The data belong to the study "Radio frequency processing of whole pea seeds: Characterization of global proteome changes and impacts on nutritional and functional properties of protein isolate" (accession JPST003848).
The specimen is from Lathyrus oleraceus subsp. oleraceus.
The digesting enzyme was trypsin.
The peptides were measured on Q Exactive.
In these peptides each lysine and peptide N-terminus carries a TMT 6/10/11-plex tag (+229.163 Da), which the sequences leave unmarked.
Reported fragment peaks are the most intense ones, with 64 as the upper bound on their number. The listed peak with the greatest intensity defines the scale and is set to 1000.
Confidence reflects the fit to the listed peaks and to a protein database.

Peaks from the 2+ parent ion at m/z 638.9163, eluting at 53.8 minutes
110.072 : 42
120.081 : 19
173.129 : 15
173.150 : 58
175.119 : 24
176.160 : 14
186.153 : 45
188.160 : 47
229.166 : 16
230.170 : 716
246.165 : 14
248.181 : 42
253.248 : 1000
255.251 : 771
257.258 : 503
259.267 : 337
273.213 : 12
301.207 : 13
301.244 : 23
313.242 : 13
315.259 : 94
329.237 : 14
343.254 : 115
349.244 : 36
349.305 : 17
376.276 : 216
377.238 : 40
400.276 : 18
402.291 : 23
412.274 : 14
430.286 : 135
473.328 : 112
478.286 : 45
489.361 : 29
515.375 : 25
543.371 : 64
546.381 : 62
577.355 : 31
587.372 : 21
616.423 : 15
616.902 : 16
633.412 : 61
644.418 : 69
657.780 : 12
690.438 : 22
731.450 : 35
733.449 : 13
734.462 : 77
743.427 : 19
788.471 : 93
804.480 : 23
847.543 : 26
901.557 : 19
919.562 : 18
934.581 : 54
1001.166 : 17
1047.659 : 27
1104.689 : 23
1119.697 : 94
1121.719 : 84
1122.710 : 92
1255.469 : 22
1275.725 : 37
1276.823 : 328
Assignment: LSLTSGIK
Match probability: 0.99
Calculated monoisotopic mass: 1275.8168 Da
Precursor mass error: +1.0 ppm
Share of listed intensity explained: 37%
Bond coverage: 7 of 7
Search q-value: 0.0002
Protein's organism: Pisum sativum
Residues whose order the peaks leave open: none
Marked peaks: 376.276 is y(1), 489.361 is y(2), 546.381 is y(3), 633.412 is y(4), 734.462 is y(5), 847.543 is y(6), 934.581 is y(7), 343.254 is b(1), 430.286 is b(2), 543.371 is b(3), 644.418 is b(4), 731.450 is b(5), 788.471 is b(6), 901.557 is b(7), 412.274 is b(2)-18, 315.259 is a(1), 402.291 is a(2), 515.375 is a(3), 616.423 is a(4), 1276.823 is precursor, 230.170 is tag ion